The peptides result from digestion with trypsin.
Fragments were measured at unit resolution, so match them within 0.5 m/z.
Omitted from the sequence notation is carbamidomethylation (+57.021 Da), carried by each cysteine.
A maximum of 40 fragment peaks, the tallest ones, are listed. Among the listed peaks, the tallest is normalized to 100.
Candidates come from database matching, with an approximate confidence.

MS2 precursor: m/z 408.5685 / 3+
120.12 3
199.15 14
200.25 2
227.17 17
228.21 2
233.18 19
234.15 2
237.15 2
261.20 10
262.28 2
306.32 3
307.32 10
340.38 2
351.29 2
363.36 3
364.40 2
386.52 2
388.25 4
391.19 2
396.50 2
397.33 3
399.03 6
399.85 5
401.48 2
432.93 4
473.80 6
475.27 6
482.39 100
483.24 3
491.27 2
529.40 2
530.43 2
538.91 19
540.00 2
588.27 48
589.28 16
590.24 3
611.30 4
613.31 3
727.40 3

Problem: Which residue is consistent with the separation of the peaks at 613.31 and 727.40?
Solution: The separation is 114.09, consistent with asparagine (N) at residue mass 114.04.

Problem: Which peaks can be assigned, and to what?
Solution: y3 +IQK at 388.25, y5 +PQ at 613.31, y5(2+) at 307.32, y6 +N at 727.40, y7(2+) +H at 432.93, y8(2+) +V at 482.39, y9(2+) +L at 538.91, b2 +FL at 261.20, b5 +VHN at 611.30, b5(2+) at 306.32, b8(2+) +PQI at 475.27, a2 at 233.18

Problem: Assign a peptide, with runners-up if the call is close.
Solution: FLVHNPQIQK (0.99)

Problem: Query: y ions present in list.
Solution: y3, y5, y6, y7, y8 and y9.

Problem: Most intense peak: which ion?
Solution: m/z 482.39 is labelled y8(2+), which refers to the last 8 residues (VHNPQIQK), charge 2+.

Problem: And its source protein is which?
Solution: Extended synaptotagmin-2 (A0A8W8NU13), residues 490 to 499; the same sequence is also encoded elsewhere (other genes: 1).

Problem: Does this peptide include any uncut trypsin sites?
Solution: None.